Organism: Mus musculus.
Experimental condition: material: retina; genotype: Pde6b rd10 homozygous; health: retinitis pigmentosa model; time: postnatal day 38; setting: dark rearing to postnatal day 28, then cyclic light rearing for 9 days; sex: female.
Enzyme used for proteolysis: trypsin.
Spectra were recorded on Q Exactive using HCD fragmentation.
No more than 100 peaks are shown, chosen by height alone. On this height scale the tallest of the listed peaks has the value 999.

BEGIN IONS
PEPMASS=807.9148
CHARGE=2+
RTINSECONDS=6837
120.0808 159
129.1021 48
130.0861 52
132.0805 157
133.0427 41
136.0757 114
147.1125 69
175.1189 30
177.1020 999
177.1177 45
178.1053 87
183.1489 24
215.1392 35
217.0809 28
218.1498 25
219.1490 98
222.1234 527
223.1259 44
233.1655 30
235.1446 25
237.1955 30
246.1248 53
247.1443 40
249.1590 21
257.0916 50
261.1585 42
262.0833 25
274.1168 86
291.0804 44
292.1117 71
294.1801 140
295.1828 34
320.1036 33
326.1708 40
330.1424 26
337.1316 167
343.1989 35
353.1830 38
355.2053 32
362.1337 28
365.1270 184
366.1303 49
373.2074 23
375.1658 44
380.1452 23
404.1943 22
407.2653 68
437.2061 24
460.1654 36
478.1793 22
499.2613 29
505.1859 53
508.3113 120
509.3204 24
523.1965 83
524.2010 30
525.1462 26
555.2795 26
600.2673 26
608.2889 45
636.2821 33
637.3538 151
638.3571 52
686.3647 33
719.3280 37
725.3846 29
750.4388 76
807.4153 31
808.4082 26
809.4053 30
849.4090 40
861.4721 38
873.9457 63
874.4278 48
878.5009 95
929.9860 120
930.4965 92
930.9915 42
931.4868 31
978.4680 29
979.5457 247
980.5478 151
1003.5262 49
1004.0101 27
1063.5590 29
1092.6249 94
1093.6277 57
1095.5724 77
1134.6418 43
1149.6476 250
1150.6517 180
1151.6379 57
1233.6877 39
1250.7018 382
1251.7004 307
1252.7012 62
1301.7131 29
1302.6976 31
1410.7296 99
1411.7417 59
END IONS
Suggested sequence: [+57.0215]-FC[+57.0215]TGLTQIETLFK - probable
Modified residues: carbamidomethylation on the N-terminus and carbamidomethylation on C2; Molecular formula: C73H115N17O22S; Calculated mass: 1613.8123 Da; Precursor mass error: +1.7 ppm; Share of listed intensity explained: 62%; Backbone bonds with an ion: 12 of 12; From protein: Creatine kinase B-type (Ckb, Q04447); Location: 253-265; Neutral mass: 1613.815 Da; Residues the ladder does not order: none
What each peak is:
| m/z | ion |
|---|---|
| 177.1020 | a1 |
| 1250.7018 | y11 |
| 1251.7004 | y11 13C |
| 1149.6476 | y10 |
| 979.5457 | y8 |
| 365.1270 | b2 |
| 1150.6517 | y10 13C |
| 337.1316 | a2 |
| 120.0808 | imm F |
| 980.5478 | y8 13C |
| 637.3538 | y5 |
| 294.1801 | y2 |
| 508.3113 | y4 |
| 1410.7296 | y12 |
| 878.5009 | y7 |
| 1092.6249 | y9 |
| 178.1053 | a1 13C |
| 523.1965 | b4 |
| 750.4388 | y6 |
| 147.1125 | y1 |
| 407.2653 | y3 |
| 1252.7012 | y11 13C2 |
| 1411.7417 | y12 13C |
| 1093.6277 | y9 13C |
| 505.1859 | b4-H2O |
| 638.3571 | y5 13C |
| 130.0861 | y1-NH3 |
| 366.1303 | b2 13C |
| 129.1021 | y1-H2O |
| 608.2889 | a5 |
| 261.1585 | LF internal |
| 133.0427 | imm C(cam) |
| 861.4721 | y7-NH3 |
| 343.1989 | LTQ internal |
| 215.1392 | LT internal |
| 295.1828 | y2 13C |
| 636.2821 | b5 |
| 524.2010 | b4 13C |
| 233.1655 | LF-CO internal |
| 978.4680 | b8 |
| 262.0833 | C[+57.0215]T internal |
| 373.2074 | TGLT internal |